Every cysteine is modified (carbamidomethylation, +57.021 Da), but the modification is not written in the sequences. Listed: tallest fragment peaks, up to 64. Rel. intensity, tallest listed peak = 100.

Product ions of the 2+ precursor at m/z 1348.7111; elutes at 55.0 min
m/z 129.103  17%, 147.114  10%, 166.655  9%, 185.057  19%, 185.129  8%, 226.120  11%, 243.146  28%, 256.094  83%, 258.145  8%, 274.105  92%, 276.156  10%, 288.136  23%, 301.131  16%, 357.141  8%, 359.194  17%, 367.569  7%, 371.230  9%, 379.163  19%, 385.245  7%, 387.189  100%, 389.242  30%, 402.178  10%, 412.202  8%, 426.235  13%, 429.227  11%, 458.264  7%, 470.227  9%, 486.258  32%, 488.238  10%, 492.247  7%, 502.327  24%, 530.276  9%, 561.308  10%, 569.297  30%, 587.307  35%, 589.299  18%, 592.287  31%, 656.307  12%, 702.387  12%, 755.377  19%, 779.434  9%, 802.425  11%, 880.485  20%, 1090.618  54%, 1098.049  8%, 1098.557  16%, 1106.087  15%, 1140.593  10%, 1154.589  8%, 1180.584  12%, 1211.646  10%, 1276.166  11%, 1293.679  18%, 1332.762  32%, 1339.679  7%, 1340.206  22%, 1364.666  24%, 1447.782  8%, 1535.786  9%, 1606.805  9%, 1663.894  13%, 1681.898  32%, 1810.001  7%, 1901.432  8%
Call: DSALVTWNKPHDGGKPITNYILEK
Probability: 0.99
Molecular formula: C122H190N32O37; Error: +4.0 ppm; Intensity explained: 85%; Cleavages seen: 15 of 23; From protein: Titin (TTN, Q8WZ42); Residues: 17953-17976; Species: Homo sapiens; Order not shown by the fragments: D1-A3, W7-N8, P10-H11, G13-K15, P16-I17, N19-Y20
Peaks accounted for:
m/z 129.103  17% [y1-H2O], 147.114  10% [y1], 166.655  9% [?], 185.057  19% [b2-H2O], 185.129  8% [internal AL], 226.120  11% [?], 243.146  28% [internal NK], 256.094  83% [b3-H2O], 258.145  8% [y2-H2O], 274.105  92% [b3], 276.156  10% [y2], 288.136  23% [internal TW], 301.131  16% [internal WN], 357.141  8% [?], 359.194  17% [a4], 367.569  7% [?], 371.230  9% [y3-H2O], 379.163  19% [internal TNY], 385.245  7% [internal ALVT], 387.189  100% [b4], 389.242  30% [y3], 402.178  10% [internal TWN], 412.202  8% [?], 426.235  13% [internal PITN], 429.227  11% [internal WNK], 458.264  7% [a5], 470.227  9% [?], 486.258  32% [b5], 488.238  10% [?], 492.247  7% [internal ITNY], 502.327  24% [y4], 530.276  9% [internal TWNK], 561.308  10% [?], 569.297  30% [b6-H2O], 587.307  35% [b6], 589.299  18% [internal PITNY], 592.287  31% [internal PHDGGK], 656.307  12% [?], 702.387  12% [internal PITNYI], 755.377  19% [b7-H2O], 779.434  9% [y6], 802.425  11% [?], 880.485  20% [y7], 1090.618  54% [y9], 1098.049  8% [b20++], 1098.557  16% [b20++ 13C], 1106.087  15% [y19++], 1140.593  10% [?], 1154.589  8% [b21++], 1180.584  12% [?], 1211.646  10% [?], 1276.166  11% [?], 1293.679  18% [?], 1332.762  32% [y12], 1339.679  7% [?], 1340.206  22% [precursor-NH3++], 1364.666  24% [b12], 1447.782  8% [y13], 1535.786  9% [?], 1606.805  9% [b15], 1663.894  13% [y15-H2O], 1681.898  32% [y15], 1810.001  7% [y16], 1901.432  8% [?]

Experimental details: The biological source of the sample is Homo sapiens. Recorded for this sample: clinical group: histologically normal; time: adult; material: heart; extract: basic reversed-phase peptide fractionation; method: basic reversed-phase fractionation, LTQ Orbitrap Velos; fraction: 20. For digestion, trypsin was used. The experiment used HCD for fragmentation.